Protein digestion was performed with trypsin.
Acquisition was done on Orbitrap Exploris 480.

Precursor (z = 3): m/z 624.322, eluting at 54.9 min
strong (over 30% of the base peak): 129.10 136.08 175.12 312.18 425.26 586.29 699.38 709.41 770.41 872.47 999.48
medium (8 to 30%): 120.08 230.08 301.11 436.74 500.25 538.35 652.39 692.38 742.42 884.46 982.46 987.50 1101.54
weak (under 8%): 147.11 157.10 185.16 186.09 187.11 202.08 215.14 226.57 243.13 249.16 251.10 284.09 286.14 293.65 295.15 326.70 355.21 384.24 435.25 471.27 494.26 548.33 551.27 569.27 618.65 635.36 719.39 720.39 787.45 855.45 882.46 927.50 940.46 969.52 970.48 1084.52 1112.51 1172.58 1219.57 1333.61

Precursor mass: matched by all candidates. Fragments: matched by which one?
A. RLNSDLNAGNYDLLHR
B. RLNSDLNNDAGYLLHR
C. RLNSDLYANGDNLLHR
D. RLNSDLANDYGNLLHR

Answer D: RLNSDLANDYGNLLHR. b and y ions with a match: 14 for A, 11 for B, 14 for C and 26 for D.

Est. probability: 99%
Interpreted peaks:
  136.08 imm. Y
  586.29 b5
  709.41 y6
  699.38 b6
  999.48 b9
  770.41 b7
  872.47 y7
  175.12 y1
  425.26 y3
  312.18 y2
  987.50 y8
  1101.54 y9
  652.39 y5
  538.35 y4
  884.46 b8
  742.42 a7
  230.08 int. ND
  436.74 y7++
  692.38 y6-NH3
  982.46 b9-NH3
  500.25 b9++
  301.11 int. AND
  186.09 int. AN
  1084.52 y9-NH3
  355.21 y6++
  1172.58 y10
  1333.61 b12
  618.65 precursor-NH3+++
  295.15 y2-NH3
  1219.57 b11
  384.24 b3
  569.27 b5-NH3
  855.45 y7-NH3
  494.26 y8++
  202.08 int. NS
  471.27 b4
  293.65 b5++
  551.27 y9++
  326.70 y5++
  635.36 y5-NH3